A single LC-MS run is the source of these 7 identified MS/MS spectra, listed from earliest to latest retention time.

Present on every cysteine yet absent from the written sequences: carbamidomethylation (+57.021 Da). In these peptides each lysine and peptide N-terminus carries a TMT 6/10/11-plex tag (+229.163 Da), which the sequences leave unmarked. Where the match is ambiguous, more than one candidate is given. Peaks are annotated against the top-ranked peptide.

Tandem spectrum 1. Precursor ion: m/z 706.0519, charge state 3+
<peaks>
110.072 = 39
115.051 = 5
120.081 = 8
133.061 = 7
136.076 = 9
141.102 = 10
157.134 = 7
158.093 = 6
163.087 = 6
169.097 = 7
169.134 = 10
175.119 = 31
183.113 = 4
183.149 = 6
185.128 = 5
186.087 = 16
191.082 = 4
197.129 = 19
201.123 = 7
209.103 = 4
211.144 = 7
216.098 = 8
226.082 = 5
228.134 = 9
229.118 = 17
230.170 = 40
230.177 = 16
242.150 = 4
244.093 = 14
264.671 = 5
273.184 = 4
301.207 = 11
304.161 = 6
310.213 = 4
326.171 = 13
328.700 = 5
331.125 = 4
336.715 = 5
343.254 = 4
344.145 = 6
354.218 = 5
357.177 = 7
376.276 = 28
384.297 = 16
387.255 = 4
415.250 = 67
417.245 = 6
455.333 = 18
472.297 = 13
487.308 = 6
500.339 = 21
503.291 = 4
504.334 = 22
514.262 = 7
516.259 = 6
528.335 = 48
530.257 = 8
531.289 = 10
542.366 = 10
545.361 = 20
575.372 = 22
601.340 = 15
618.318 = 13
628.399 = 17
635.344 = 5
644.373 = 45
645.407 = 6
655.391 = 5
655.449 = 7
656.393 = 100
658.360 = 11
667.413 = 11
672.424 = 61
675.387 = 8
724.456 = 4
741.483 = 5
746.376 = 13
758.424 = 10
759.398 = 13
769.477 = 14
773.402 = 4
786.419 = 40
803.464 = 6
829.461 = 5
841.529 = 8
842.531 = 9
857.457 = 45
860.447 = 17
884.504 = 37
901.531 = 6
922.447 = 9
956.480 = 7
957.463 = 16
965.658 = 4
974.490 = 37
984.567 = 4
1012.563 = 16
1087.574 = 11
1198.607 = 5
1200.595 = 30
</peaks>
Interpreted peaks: 376.276 [y1], 504.334 [y2], 575.372 [y3], 672.424 [y4], 336.715 [y4++], 803.464 [y5], 343.254 [b1], 472.297 [b2], 601.340 [b3], 658.360 [b4], 786.419 [b5], 857.457 [b6], 1200.595 [b9], 487.308 [y2-NH3], 758.424 [a5], 829.461 [a6], 344.145 [internal-IDD], 230.170 [tag ion]
Match: LEQ[Deamidated]GQAIDDLMPAQK
Match probability: 99%
Mass error: +2.4 ppm
Taxon: Homo sapiens
Measured neutral mass: 2115.134 Da

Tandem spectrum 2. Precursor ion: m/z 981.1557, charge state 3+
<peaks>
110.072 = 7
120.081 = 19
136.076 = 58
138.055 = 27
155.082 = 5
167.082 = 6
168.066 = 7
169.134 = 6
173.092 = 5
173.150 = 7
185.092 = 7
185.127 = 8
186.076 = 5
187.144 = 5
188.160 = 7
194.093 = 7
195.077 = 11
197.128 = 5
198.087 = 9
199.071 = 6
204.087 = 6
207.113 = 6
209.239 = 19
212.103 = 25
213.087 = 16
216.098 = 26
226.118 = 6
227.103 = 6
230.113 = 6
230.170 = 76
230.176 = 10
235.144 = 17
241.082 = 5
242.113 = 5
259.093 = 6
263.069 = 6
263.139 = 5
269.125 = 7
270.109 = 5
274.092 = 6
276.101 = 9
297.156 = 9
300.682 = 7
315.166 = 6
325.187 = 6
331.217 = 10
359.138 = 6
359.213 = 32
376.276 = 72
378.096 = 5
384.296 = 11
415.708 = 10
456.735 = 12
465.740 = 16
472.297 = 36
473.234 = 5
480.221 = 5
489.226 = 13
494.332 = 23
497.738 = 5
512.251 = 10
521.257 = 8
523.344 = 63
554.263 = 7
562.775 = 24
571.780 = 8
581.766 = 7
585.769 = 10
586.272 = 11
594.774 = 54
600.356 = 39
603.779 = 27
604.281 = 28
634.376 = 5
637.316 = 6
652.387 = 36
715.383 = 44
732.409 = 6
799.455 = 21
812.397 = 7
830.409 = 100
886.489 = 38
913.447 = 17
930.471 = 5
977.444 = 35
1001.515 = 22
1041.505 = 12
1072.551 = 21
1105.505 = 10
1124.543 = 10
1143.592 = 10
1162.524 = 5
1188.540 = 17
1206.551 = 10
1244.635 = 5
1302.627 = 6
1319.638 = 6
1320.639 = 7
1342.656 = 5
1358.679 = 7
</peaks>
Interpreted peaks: 376.276 [y1], 523.344 [y2], 652.387 [y3], 799.455 [y4], 886.489 [y5], 1001.515 [y6], 1072.551 [y7], 1143.592 [y8], 1244.635 [y9], 1358.679 [y10], 359.213 [b1], 472.297 [b2], 600.356 [b3], 715.383 [b4], 830.409 [b5], 977.444 [b6], 1105.505 [b7], 1206.551 [b8], 1319.638 [b9], 634.376 [y3-H2O], 812.397 [b5-H2O], 913.447 [b6-CH4SO], 1041.505 [b7-CH4SO], 1188.540 [b8-H2O], 331.217 [a1], 155.082 [internal-TA-H2O], 173.092 [internal-TA], 198.087 [internal-NT-H2O], 212.103 [internal-QT-H2O], 216.098 [internal-NT], 230.113 [internal-QT], 235.144 [internal-YV-CO], 263.069 [internal-DM[Oxidation]], 263.139 [internal-YV], 276.101 [internal-M[Oxidation]Q], 297.156 [internal-VNT-H2O], 315.166 [internal-VNT], 378.096 [internal-DDM[Oxidation]], 120.081 [imm. F], 136.076 [imm. Y], 230.170 [tag ion], 1320.639 [b9 13C]
Match: EIQDDM[Oxidation]QTLYVNTAADSFEFK via the M+2 peak
Match probability: 99%
Taxon: Homo sapiens
Measured neutral mass: 2940.445 Da (M+2 peak)

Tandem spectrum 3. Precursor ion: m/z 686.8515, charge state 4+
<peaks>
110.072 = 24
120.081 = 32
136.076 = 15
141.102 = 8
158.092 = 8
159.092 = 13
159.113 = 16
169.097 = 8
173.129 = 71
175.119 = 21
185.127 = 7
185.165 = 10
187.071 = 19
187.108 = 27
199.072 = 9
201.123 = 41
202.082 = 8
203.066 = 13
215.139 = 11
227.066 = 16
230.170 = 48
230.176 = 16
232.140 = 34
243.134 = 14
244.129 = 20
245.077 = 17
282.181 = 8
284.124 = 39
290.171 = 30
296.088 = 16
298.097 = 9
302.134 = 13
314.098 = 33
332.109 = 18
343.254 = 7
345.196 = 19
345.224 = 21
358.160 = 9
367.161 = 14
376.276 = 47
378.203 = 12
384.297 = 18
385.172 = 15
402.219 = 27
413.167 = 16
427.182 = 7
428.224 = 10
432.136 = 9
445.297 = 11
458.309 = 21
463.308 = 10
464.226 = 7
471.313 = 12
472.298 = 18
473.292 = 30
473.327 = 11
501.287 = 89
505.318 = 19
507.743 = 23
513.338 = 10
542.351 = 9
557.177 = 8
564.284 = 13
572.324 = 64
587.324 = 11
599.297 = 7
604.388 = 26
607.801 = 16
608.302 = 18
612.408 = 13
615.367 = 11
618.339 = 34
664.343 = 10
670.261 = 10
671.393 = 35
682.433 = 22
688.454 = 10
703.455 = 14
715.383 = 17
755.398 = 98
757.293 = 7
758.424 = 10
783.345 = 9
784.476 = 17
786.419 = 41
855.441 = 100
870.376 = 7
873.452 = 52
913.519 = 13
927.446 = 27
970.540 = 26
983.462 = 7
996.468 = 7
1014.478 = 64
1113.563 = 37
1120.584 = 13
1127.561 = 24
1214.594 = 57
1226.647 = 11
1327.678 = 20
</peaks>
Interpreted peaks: 175.119 [y1], 232.140 [y2], 345.224 [y3], 458.309 [y4], 618.339 [y5], 755.398 [y6], 378.203 [y6++], 927.446 [y8], 464.226 [y8++], 1014.478 [y9], 507.743 [y9++], 1127.561 [y10], 564.284 [y10++], 1214.594 [y11], 607.801 [y11++], 1327.678 [y12], 664.343 [y12++], 345.196 [b1], 402.219 [b2], 501.287 [b3], 572.324 [b4], 786.419 [b6], 873.452 [b7], 158.092 [y1-NH3], 996.468 [y9-H2O], 855.441 [b7-H2O], 473.292 [a3], 758.424 [a6], 159.113 [internal-VS-CO], 169.097 [internal-VS-H2O], 173.129 [internal-SI-CO], 187.071 [internal-AD], 187.108 [internal-VS], 201.123 [internal-SI], 203.066 [internal-DS], 215.139 [internal-IE-CO], 227.066 [internal-ED-H2O], 243.134 [internal-IE], 245.077 [internal-ED], 284.124 [internal-DVS-H2O], 298.097 [internal-HC], 302.134 [internal-DVS], 314.098 [internal-EDS-H2O], 332.109 [internal-EDS], 358.160 [internal-IED], 110.072 [imm. H], 230.170 [tag ion], 608.302 [y11++ 13C]
Match: DGVADVSIEDSVISLSGDHCIIGR via the M+1 peak
Match probability: 95%
Taxon: Homo sapiens
Measured neutral mass: 2743.377 Da (M+1 peak)

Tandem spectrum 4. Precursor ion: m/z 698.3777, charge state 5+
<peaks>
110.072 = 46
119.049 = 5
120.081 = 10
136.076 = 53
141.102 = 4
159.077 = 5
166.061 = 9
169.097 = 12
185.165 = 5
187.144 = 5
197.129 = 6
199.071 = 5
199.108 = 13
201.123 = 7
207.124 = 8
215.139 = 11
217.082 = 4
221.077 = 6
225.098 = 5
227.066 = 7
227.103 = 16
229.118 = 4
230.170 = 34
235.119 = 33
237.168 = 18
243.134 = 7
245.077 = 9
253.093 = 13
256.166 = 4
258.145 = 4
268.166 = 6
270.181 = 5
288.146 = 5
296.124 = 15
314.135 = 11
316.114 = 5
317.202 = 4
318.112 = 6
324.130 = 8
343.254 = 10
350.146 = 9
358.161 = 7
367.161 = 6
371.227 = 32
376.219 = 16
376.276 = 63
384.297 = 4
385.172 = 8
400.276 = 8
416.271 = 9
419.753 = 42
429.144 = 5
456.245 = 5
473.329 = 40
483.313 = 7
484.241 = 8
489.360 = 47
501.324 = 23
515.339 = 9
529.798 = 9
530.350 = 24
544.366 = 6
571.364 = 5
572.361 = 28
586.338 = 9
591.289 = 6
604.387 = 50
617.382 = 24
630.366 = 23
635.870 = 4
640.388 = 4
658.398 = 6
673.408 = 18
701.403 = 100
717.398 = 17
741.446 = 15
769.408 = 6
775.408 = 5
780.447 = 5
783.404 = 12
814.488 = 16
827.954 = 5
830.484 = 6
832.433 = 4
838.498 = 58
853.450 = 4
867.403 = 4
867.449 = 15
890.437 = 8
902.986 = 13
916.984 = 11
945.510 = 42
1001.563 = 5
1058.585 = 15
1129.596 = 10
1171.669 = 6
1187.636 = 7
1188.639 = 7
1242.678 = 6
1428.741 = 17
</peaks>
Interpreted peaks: 376.276 [y1], 489.360 [y2], 604.387 [y3], 741.446 [y4], 371.227 [y4++], 838.498 [y5], 419.753 [y5++], 1001.563 [y6], 1058.585 [y7], 529.798 [y7++], 1171.669 [y8], 586.338 [y8++], 635.870 [y9++], 827.954 [y13++], 343.254 [b1], 400.276 [b2], 501.324 [b3], 572.361 [b4], 701.403 [b5], 814.488 [b6], 1129.596 [b9], 1242.678 [b10], 1428.741 [b12], 783.404 [b13++], 867.449 [b15++], 916.984 [b16++], 483.313 [b3-H2O], 473.329 [a3], 544.366 [a4], 673.408 [a5], 141.102 [internal-PA-CO], 159.077 [internal-GT], 169.097 [internal-PA], 197.129 [internal-VP], 199.071 [internal-ES-H2O], 199.108 [internal-PE-CO], 201.123 [internal-DI-CO], 207.124 [internal-HP-CO], 215.139 [internal-EI-CO], 217.082 [internal-ES], 225.098 [internal-DH-CO], 227.066 [internal-ED-H2O], 227.103 [internal-PE], 229.118 [internal-DI], 235.119 [internal-HP], 243.134 [internal-EI], 245.077 [internal-ED], 253.093 [internal-DH], 256.166 [internal-AIA], 258.145 [internal-SAV], 268.166 [internal-PAV], 270.181 [internal-VIG], 296.124 [internal-PES-H2O], 314.135 [internal-PES], 316.114 [internal-EDA], 324.130 [internal-ADH], 350.146 [internal-DHP], 358.161 [internal-IED], 385.172 [internal-PESA], 484.241 [internal-PESAV], 110.072 [imm. H], 136.076 [imm. Y], 230.170 [tag ion]
Match: LGTAEIEDAIADHPAVPESAVIGYPHDIK via the M+1 peak
Match probability: 99%
Taxon: Homo sapiens
Measured neutral mass: 3486.852 Da (M+1 peak)

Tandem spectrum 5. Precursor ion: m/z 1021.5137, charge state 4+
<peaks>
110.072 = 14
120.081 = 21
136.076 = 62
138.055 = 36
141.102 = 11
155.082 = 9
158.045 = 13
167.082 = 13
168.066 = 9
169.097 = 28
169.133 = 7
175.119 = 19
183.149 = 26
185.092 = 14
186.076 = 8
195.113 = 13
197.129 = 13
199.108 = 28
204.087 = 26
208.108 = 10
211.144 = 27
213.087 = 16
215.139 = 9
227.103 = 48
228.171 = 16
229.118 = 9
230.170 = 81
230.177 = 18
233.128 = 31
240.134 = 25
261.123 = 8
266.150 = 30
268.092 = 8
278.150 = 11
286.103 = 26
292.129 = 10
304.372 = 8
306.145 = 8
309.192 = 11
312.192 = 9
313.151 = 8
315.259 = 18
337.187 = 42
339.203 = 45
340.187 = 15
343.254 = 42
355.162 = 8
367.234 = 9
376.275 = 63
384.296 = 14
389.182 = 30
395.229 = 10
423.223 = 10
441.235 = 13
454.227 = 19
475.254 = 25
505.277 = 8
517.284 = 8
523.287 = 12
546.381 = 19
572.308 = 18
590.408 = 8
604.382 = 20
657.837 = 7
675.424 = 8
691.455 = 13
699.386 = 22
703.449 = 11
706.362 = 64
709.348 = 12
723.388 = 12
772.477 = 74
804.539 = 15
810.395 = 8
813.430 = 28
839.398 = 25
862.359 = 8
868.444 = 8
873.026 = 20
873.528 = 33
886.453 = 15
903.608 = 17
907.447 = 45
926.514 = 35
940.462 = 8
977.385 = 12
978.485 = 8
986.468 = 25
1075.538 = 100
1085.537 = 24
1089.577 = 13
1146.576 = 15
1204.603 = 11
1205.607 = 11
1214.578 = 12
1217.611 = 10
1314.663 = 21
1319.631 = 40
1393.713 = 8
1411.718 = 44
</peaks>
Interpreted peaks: 175.119 [y1], 709.348 [y7], 810.395 [y8], 907.447 [y9], 454.227 [y9++], 978.485 [y10], 1075.538 [y11], 1146.576 [y12], 1217.611 [y13], 1314.663 [y14], 657.837 [y14++], 1411.718 [y15], 706.362 [y15++], 343.254 [b1], 699.386 [b5], 813.430 [b6], 926.514 [b7], 1089.577 [b8], 1204.603 [b9], 1319.631 [b10], 1393.713 [y15-H2O], 315.259 [a1], 240.134 [internal-PAA], 266.150 [internal-PPA], 312.192 [internal-ITP], 337.187 [internal-PPAA], 339.203 [internal-PLQ], 340.187 [internal-PEI], 355.162 [internal-QPE], 389.182 [internal-PYQ], 395.229 [internal-PSPL], 441.235 [internal-PEIT], 505.277 [internal-PPAAPA], 523.287 [internal-PSPLQ], 136.076 [imm. Y], 230.170 [tag ion], 1205.607 [b9 13C]
Match: LPGSDNLYDDPYQPEITPSPLQPPAAPAPTSTTSSAR via the M+2 peak
Match probability: 90%
Taxon: Homo sapiens
Measured neutral mass: 4082.026 Da (M+2 peak)

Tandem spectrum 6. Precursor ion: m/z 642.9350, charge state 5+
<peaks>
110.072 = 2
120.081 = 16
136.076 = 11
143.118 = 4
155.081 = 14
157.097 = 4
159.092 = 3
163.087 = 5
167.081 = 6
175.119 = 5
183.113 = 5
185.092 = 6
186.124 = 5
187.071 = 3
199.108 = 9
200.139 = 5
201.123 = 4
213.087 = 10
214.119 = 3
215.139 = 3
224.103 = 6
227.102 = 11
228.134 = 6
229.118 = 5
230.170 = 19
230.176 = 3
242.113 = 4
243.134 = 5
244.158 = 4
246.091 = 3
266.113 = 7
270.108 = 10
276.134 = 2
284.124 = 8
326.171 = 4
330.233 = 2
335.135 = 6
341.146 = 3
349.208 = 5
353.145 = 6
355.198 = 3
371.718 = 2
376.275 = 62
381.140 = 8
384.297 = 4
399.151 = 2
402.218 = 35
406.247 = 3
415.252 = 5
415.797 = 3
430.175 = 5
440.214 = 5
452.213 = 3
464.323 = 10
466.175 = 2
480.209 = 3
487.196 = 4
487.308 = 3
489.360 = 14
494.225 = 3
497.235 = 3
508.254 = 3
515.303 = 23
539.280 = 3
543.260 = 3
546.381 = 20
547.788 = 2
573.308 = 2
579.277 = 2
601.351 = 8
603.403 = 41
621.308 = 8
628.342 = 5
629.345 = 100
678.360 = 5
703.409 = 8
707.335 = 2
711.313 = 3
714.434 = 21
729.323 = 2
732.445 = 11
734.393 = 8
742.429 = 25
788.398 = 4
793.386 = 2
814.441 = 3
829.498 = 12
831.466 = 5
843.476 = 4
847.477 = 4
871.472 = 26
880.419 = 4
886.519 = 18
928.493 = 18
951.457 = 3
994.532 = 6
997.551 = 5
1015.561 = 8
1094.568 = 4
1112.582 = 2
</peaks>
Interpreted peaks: 376.275 [y1], 489.360 [y2], 546.381 [y3], 603.403 [y4], 732.445 [y5], 829.498 [y6], 415.252 [y6++], 886.519 [y7], 1015.561 [y8], 402.218 [b2], 515.303 [b3], 629.345 [b4], 742.429 [b5], 871.472 [b6], 928.493 [b7], 1112.582 [b9], 714.434 [y5-H2O], 406.247 [y6-H2O++], 997.551 [y8-H2O], 1094.568 [b9-H2O], 487.308 [a3], 601.351 [a4], 843.476 [a6], 155.081 [internal-GP], 157.097 [internal-PS-CO], 167.081 [internal-PS-H2O], 185.092 [internal-PS], 186.124 [internal-NV-CO], 187.071 [internal-EG], 199.108 [internal-PE-CO], 200.139 [internal-IN-CO], 201.123 [internal-DI-CO], 213.087 [internal-PD], 214.119 [internal-NV], 215.139 [internal-IE-CO], 224.103 [internal-GPS-H2O], 227.102 [internal-PE], 228.134 [internal-IN], 229.118 [internal-DI], 242.113 [internal-GPS], 243.134 [internal-IE], 246.091 [internal-MN], 266.113 [internal-EGP-H2O], 270.108 [internal-GPD], 284.124 [internal-EGP], 326.171 [internal-PDL], 341.146 [internal-GPEG], 399.151 [internal-EGPD], 430.175 [internal-PSMN], 440.214 [internal-PDLN], 539.280 [internal-PDLNV], 543.260 [internal-PSMNI], 230.170 [tag ion]
Match: GDINIEGPSMNIEGPDLNVEGPEGGLK via the M+1 peak
Match probability: 98%
Taxon: Homo sapiens
Measured neutral mass: 3209.639 Da (M+1 peak)

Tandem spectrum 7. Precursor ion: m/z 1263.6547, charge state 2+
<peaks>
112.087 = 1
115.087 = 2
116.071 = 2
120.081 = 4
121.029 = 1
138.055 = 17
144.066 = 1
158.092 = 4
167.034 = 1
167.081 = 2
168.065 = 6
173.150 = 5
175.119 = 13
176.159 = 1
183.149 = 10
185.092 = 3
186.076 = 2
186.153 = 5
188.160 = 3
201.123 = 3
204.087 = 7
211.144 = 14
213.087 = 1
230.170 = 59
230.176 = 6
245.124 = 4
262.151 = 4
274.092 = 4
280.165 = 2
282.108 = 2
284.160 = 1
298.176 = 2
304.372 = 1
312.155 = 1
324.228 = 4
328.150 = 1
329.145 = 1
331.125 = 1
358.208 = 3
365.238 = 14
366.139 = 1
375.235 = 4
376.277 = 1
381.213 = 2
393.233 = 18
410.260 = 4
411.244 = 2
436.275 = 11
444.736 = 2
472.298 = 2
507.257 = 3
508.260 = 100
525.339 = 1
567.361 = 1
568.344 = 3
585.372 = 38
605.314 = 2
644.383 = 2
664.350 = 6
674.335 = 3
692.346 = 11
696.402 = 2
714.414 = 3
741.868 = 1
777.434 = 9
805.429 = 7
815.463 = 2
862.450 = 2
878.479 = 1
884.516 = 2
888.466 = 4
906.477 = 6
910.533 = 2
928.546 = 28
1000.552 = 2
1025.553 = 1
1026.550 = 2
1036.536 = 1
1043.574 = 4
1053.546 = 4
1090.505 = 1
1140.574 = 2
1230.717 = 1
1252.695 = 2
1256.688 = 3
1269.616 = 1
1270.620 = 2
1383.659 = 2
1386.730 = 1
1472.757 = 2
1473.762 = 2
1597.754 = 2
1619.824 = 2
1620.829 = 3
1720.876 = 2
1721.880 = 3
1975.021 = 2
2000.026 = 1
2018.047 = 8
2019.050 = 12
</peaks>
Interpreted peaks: 175.119 [y1], 262.151 [y2], 375.235 [y3], 585.372 [y5], 714.414 [y6], 815.463 [y7], 928.546 [y8], 1043.574 [y9], 1256.688 [y11], 1472.757 [y13], 1619.824 [y14], 1720.876 [y15], 2018.047 [y18], 393.233 [b1], 508.260 [b2], 605.314 [b3], 692.346 [b4], 805.429 [b5], 906.477 [b6], 1053.546 [b7], 1140.574 [b8], 1269.616 [b9], 1383.659 [b10], 1597.754 [b12], 158.092 [y1-NH3], 245.124 [y2-NH3], 358.208 [y3-NH3], 567.361 [y5-H2O], 568.344 [y5-NH3], 696.402 [y6-H2O], 910.533 [y8-H2O], 1025.553 [y9-H2O], 1026.550 [y9-NH3], 2000.026 [y18-H2O], 674.335 [b4-H2O], 888.466 [b6-H2O], 365.238 [a1], 664.350 [a4], 777.434 [a5], 878.479 [a6], 167.081 [internal-PS-H2O], 183.149 [internal-PI-CO], 185.092 [internal-PS], 201.123 [internal-SL], 211.144 [internal-PI], 213.087 [internal-DP], 280.165 [internal-PSL-H2O], 298.176 [internal-PSL], 324.228 [internal-PII], 328.150 [internal-TEP], 329.145 [internal-NVD], 331.125 [internal-SEN], 112.087 [imm. R-NH3], 120.081 [imm. F], 230.170 [tag ion], 1270.620 [b9 13C], 1473.762 [y13 13C], 1620.829 [y14 13C], 1721.880 [y15 13C], 2019.050 [y18 13C]
Match: YDPSLTFSENVDLTEPIISR via the M+1 peak
Match probability: 99%
Taxon: Homo sapiens
Measured neutral mass: 2525.295 Da (M+1 peak)

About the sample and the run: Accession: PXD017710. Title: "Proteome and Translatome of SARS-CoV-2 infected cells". The sample originates from Homo sapiens. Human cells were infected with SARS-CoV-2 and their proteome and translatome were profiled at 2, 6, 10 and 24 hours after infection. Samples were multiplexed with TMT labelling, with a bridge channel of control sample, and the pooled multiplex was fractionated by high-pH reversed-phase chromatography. Recorded for this sample: run type: fraction series; material: cells; fraction: 3. Peptides were generated by digestion with trypsin. Instrument: Q Exactive HF, HCD.